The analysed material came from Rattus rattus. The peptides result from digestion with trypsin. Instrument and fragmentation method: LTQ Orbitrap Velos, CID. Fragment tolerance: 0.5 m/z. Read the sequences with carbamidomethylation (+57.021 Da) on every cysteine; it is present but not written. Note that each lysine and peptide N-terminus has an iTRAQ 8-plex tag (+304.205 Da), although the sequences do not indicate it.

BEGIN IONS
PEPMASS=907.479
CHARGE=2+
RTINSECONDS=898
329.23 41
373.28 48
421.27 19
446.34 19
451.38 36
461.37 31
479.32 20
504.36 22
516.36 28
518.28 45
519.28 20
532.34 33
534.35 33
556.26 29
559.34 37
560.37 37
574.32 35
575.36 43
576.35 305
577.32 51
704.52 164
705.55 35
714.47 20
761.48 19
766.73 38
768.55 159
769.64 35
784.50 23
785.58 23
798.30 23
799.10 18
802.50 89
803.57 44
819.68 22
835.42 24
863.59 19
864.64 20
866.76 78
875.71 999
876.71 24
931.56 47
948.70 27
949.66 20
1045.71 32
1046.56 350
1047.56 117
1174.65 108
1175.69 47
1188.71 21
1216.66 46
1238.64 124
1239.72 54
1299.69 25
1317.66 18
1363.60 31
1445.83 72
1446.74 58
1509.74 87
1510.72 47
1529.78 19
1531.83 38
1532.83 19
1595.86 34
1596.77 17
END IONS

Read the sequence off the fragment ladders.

The precursor has m/z 907.479 and charge 2+, which gives a neutral mass of 1812.943 Da.

y series, read from the C-terminus, starting from water plus a proton (19.018):
y1 451.38: +432.36 = K(+304.21)
y? 768.55: +317.17 = possibly M + W
y? 1238.64: +470.09 = a stretch of undetermined residues
Delta (MH+ - last y): 575.31 = possibly D + R, after taking off the terminal +304.21

Take a proton (1.007) as the start and read the b series from the N-terminus:
b1 461.37: +460.36 = R with the terminal +304.21
b2 576.35: +114.98 = D
b4 802.50: +226.15 = possibly E + P, or L/I + L/I
b5 931.56: +129.06 = E
b6 1046.56: +115.00 = D
b8 1216.66: +170.10 = possibly A + V, or G + L/I
b9 1363.60: +146.94 = maybe F, or M(+15.99)
Gap from the last b ion to MH+ - H2O: 432.34 = K(+304.21)

That gives RD(226.15 Da)ED(170.10 Da)(146.94 Da)K; these steps do not settle the rest.

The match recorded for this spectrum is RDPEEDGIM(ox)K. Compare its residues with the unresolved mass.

226.15: PE, 226.095 by calculation
170.10: GI, 170.106 by calculation
146.94: M(ox), 147.035 by calculation
Its calculated mass is 1812.950 Da, and the precursor gives 1812.943.

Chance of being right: 99%
Interpreted peaks: 451.38 -> y1, 768.55 -> y4, 1238.64 -> y8, 461.37 -> b1, 576.35 -> b2, 802.50 -> b4, 931.56 -> b5, 1046.56 -> b6, 1216.66 -> b8, 1363.60 -> b9, 559.34 -> b2-NH3, 784.50 -> b4-H2O, 1188.71 -> a8, 577.32 -> b2 isotope, 769.64 -> y4 isotope, 803.57 -> b4 isotope, 1047.56 -> b6 isotope, 1239.72 -> y8 isotope